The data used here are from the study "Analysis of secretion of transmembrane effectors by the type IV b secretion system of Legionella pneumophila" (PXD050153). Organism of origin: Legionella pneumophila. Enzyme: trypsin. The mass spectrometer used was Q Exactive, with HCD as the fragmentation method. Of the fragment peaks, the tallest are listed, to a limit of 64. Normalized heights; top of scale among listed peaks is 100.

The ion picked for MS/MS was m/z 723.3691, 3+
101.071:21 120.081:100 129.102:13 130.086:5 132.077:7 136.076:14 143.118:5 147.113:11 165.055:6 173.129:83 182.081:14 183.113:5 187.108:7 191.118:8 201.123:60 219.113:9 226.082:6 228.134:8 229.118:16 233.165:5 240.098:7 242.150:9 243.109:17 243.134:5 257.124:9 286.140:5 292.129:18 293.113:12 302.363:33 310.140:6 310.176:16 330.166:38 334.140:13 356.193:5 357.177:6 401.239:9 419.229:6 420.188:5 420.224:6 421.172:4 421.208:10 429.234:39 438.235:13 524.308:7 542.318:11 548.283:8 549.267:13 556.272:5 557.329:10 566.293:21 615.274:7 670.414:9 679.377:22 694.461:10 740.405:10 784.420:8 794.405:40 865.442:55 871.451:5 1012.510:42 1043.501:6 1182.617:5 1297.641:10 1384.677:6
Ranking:
1. TVEVINQSN(+0.98)GLFADIQQYK | 99%
Modified residues: deamidation on N9 | Molecular formula: C96H150N24O33 | Theoretical neutral mass: 2167.0797 Da | Error: +2.7 ppm | Cleavages seen: 16 of 18 | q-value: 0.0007 | Observed mass: 2167.085 Da | Stretches of unproven order: T1-V2, N6-Q7
Peak annotations:
Q immonium	101.071
F immonium	120.081
y1-18	129.102
y1-17	130.086
Y immonium	136.076
y1	147.113
a2	173.129
b2-18	183.113
int. FA-28	191.118
b2	201.123
int. FA	219.113
int. IN	228.134
int. VE	229.118
int. IQ	242.150
int. NQ	243.109
int. QQ	257.124
int. N(+0.98)GL	286.140
int. QY	292.129
y2	310.176
b3	330.166
int. FAD	334.140
int. INQ	356.193
int. DIQ	357.177
a4	401.239
int. QQY	420.188
y3-18	420.224
y3-17	421.208
b4	429.234
y3	438.235
b5-18	524.308
b5	542.318
y4-18	548.283
y4-17	549.267
y4	566.293
y5	679.377
b7	784.420
y6	794.405
y7	865.442
b8	871.451
y8	1012.510
b10	1043.501
y10	1182.617
y11	1297.641
y12	1384.677